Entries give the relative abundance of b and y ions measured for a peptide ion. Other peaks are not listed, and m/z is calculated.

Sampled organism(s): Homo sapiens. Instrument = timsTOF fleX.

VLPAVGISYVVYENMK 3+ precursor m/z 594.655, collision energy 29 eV
m/z=684.302, h=100, id=y5
m/z=737.456, h=51, id=b8
m/z=783.371, h=49, id=y6
m/z=882.439, h=30, id=y7
m/z=1132.534, h=30, id=y9

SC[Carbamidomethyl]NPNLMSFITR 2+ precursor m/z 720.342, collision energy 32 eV
m/z=536.319, h=78, id=y4
m/z=623.351, h=80, id=y5
m/z=686.293, h=100, id=b6
m/z=754.392, h=82, id=y6
m/z=867.476, h=51, id=y7
m/z=904.365, h=43, id=b8
m/z=981.519, h=80, id=y8
m/z=1051.434, h=66, id=b9
m/z=1078.571, h=68, id=y9
m/z=1192.614, h=67, id=y10

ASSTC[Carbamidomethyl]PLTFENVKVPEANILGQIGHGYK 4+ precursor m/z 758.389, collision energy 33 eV
m/z=486.767, h=84, id=y9²⁺
m/z=507.187, h=48, id=b5
m/z=604.240, h=33, id=b6
m/z=674.362, h=33, id=y6
m/z=748.896, h=100, id=y14²⁺
m/z=798.431, h=54, id=y15²⁺
m/z=802.421, h=39, id=y7
m/z=818.371, h=15, id=b8
m/z=859.442, h=33, id=y8
m/z=862.478, h=54, id=y16²⁺
m/z=965.440, h=50, id=b9
m/z=972.526, h=48, id=y9
m/z=973.470, h=48, id=b18²⁺
m/z=1270.690, h=15, id=y12
m/z=1342.697, h=42, id=y24²⁺

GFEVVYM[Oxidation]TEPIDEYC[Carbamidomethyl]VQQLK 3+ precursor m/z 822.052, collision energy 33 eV
m/z=334.140, h=59, id=b3
m/z=388.255, h=26, id=y3
m/z=433.208, h=30, id=b4
m/z=469.742, h=39, id=y7²⁺
m/z=516.314, h=77, id=y4
m/z=532.277, h=33, id=b5
m/z=591.777, h=61, id=y9²⁺
m/z=615.382, h=29, id=y5
m/z=695.340, h=30, id=b6
m/z=696.845, h=60, id=y11²⁺
m/z=775.413, h=100, id=y6
m/z=842.375, h=26, id=b7
m/z=938.476, h=33, id=y7
m/z=943.423, h=31, id=b8
m/z=966.940, h=33, id=y15²⁺
m/z=1016.474, h=31, id=y16²⁺
m/z=1066.008, h=28, id=y17²⁺
m/z=1067.519, h=19, id=y8
m/z=1072.466, h=40, id=b9
m/z=1130.529, h=43, id=y18²⁺
m/z=1182.546, h=42, id=y9
m/z=1282.602, h=17, id=b11
m/z=1295.630, h=32, id=y10
m/z=1392.683, h=27, id=y11
m/z=1526.672, h=44, id=b13

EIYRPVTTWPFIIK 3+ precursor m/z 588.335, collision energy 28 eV
m/z=309.205, h=42, id=y5²⁺
m/z=402.244, h=72, id=y6²⁺
m/z=452.768, h=53, id=y7²⁺
m/z=503.292, h=63, id=y8²⁺
m/z=520.349, h=18, id=y4
m/z=562.298, h=46, id=b4
m/z=601.353, h=66, id=y10²⁺
m/z=617.402, h=26, id=y5
m/z=679.403, h=52, id=y11²⁺
m/z=758.420, h=41, id=b6
m/z=760.935, h=100, id=y12²⁺
m/z=803.481, h=40, id=y6
m/z=904.529, h=46, id=y7
m/z=960.515, h=43, id=b8
m/z=1005.577, h=19, id=y8
m/z=1146.594, h=8, id=b9
m/z=1201.698, h=23, id=y10
m/z=1390.715, h=26, id=b11

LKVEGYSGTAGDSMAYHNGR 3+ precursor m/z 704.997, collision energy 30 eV
m/z=359.175, h=74, id=y6²⁺
m/z=468.211, h=41, id=y8²⁺
m/z=470.297, h=20, id=b4
m/z=483.242, h=44, id=y4
m/z=589.754, h=100, id=y11²⁺
m/z=589.788, h=38, id=b12²⁺
m/z=640.278, h=45, id=y12²⁺
m/z=646.306, h=28, id=y5
m/z=668.789, h=52, id=y13²⁺
m/z=690.382, h=38, id=b6
m/z=712.305, h=67, id=y14²⁺
m/z=717.343, h=19, id=y6
m/z=734.343, h=41, id=b15²⁺
m/z=777.414, h=37, id=b7
m/z=793.836, h=55, id=y15²⁺
m/z=822.347, h=48, id=y16²⁺
m/z=848.383, h=29, id=y7
m/z=884.404, h=50, id=b17²⁺
m/z=886.868, h=59, id=y17²⁺
m/z=935.415, h=7, id=y8
m/z=935.483, h=45, id=b9
m/z=936.402, h=57, id=y18²⁺
m/z=941.425, h=45, id=b18²⁺
m/z=1050.442, h=32, id=y9
m/z=1107.464, h=20, id=y10
m/z=1178.501, h=7, id=y11
m/z=1336.570, h=30, id=y13

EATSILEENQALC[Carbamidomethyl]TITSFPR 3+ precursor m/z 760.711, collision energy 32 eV
m/z=272.172, h=68, id=y2
m/z=389.167, h=47, id=b4
m/z=419.240, h=53, id=y3
m/z=491.245, h=75, id=y8²⁺
m/z=502.251, h=63, id=b5
m/z=506.272, h=71, id=y4
m/z=547.787, h=47, id=y9²⁺
m/z=583.305, h=8, id=y10²⁺
m/z=607.320, h=27, id=y5
m/z=615.335, h=55, id=b6
m/z=647.335, h=100, id=y11²⁺
m/z=704.356, h=64, id=y12²⁺
m/z=720.404, h=19, id=y6
m/z=744.377, h=75, id=b7
m/z=821.452, h=70, id=y7
m/z=873.420, h=18, id=b8
m/z=981.482, h=53, id=y8
m/z=987.463, h=79, id=b9
m/z=1094.566, h=37, id=y9
m/z=1115.521, h=46, id=b10
m/z=1165.603, h=33, id=y10
m/z=1299.643, h=8, id=b12
m/z=1459.673, h=19, id=b13

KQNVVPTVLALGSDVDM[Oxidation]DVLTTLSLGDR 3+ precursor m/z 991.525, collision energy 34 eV
m/z=460.251, h=59, id=y4
m/z=525.819, h=100, id=b10²⁺
m/z=547.283, h=85, id=y5
m/z=569.341, h=58, id=b5
m/z=666.393, h=27, id=b6
m/z=761.415, h=51, id=y7
m/z=862.463, h=86, id=y8
m/z=975.547, h=31, id=y9
m/z=1050.631, h=12, id=b10
m/z=1074.615, h=78, id=y10
m/z=1163.715, h=59, id=b11
m/z=1189.642, h=50, id=y11

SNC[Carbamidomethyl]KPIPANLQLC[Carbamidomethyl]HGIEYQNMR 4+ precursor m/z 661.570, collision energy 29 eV
m/z=362.113, h=42, id=b3
m/z=420.202, h=40, id=y3
m/z=434.721, h=33, id=b8²⁺
m/z=490.208, h=35, id=b4
m/z=491.742, h=47, id=b9²⁺
m/z=548.261, h=31, id=y4
m/z=548.284, h=46, id=b10²⁺
m/z=587.261, h=56, id=b5
m/z=654.285, h=59, id=y10²⁺
m/z=700.345, h=91, id=b6
m/z=710.827, h=59, id=y11²⁺
m/z=711.324, h=69, id=y5
m/z=774.856, h=100, id=y12²⁺
m/z=831.398, h=45, id=y13²⁺
m/z=840.367, h=25, id=y6
m/z=845.911, h=57, id=b15²⁺
m/z=868.435, h=31, id=b8
m/z=888.419, h=47, id=y14²⁺
m/z=923.938, h=43, id=y15²⁺
m/z=953.451, h=20, id=y7
m/z=972.464, h=30, id=y16²⁺
m/z=982.477, h=57, id=b9
m/z=1010.472, h=36, id=y8
m/z=1147.531, h=22, id=y9
m/z=1307.562, h=17, id=y10

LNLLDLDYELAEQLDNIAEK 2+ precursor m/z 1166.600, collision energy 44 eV
m/z=276.155, h=40, id=y2
m/z=341.218, h=52, id=b3
m/z=347.193, h=40, id=y3
m/z=454.302, h=55, id=b4
m/z=460.277, h=64, id=y4
m/z=569.329, h=66, id=b5
m/z=574.320, h=53, id=y5
m/z=682.413, h=41, id=b6
m/z=689.346, h=66, id=y6
m/z=797.440, h=46, id=b7
m/z=802.430, h=29, id=y7
m/z=930.489, h=47, id=y8
m/z=960.504, h=26, id=b8
m/z=1059.532, h=62, id=y9
m/z=1089.546, h=7, id=b9
m/z=1130.569, h=100, id=y10
m/z=1202.630, h=58, id=b10
m/z=1243.653, h=40, id=y11
m/z=1273.667, h=17, id=b11
m/z=1372.695, h=15, id=y12
m/z=1402.710, h=29, id=b12
m/z=1535.759, h=29, id=y13
m/z=1650.786, h=9, id=y14